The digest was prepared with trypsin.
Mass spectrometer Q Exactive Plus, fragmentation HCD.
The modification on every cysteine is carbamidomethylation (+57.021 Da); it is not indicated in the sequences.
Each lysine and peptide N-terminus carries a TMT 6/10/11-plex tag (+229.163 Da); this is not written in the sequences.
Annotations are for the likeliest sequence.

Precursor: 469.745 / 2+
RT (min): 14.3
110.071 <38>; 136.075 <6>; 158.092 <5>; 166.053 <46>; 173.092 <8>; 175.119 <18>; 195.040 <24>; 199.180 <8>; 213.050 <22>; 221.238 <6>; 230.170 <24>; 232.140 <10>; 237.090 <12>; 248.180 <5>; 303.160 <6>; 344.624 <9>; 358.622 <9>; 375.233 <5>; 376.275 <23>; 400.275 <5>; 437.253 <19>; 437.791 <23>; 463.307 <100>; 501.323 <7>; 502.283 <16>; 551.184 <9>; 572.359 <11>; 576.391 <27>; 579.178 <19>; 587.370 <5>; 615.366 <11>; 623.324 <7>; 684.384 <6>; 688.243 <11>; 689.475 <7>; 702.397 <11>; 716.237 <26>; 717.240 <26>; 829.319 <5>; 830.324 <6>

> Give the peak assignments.
y1 (166.053), y2 (237.090), b3 (502.283), b4 (615.366), b5 (702.397), y2-CH4SO (173.092), b5-H2O (684.384), a4 (587.370), intact tag (230.170)

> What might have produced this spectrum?
1. GNTLSAM[Oxidation] - very high

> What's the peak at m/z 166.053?
The m/z 166.053 peak is y1, meaning the last residue (M), charge 1+.

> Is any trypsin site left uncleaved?
None present.